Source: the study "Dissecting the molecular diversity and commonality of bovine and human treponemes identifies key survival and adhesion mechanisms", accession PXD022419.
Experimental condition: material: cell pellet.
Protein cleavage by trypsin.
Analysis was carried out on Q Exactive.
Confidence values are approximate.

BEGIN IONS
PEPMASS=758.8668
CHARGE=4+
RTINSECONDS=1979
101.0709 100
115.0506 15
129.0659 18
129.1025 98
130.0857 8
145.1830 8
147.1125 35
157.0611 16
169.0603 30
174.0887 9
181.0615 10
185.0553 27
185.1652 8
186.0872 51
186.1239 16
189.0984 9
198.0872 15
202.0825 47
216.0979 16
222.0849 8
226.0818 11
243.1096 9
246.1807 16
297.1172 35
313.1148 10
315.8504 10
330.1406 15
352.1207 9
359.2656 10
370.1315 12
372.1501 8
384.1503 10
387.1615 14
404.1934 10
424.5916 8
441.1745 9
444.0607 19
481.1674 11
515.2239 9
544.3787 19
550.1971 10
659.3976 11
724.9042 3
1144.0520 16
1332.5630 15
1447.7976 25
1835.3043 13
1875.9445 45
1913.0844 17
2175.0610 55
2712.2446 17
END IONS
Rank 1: SNQGQSQQGGGQGQQDERFEVQDGKLVK
P(correct): 90%
Lower-ranked matches: none close
Modified residues: none
Formula: C123H198N42O48
Theoretical neutral mass: 3031.4344 Da
Precursor error: +1.2 ppm
Cleavages seen: 12 of 27
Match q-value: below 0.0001
Peak assignments: 101.0709 is imm(Q), 129.1025 is y1-H2O+, 130.0857 is y1-NH3+, 147.1125 is y1+, 174.0887 is a2+, 185.0553 is b2-NH3+, 202.0825 is b2+, 243.1096 is internal-QGG, 246.1807 is y2+, 313.1148 is b3-NH3+, 330.1406 is b3+, 359.2656 is y3+, 370.1315 is b4-NH3+, 372.1501 is internal-QQD, 387.1615 is b4+, 515.2239 is b5+, 544.3787 is y5+, 659.3976 is y6+, 1447.7976 is y12+, 1875.9445 is y16+, 2175.0610 is y20+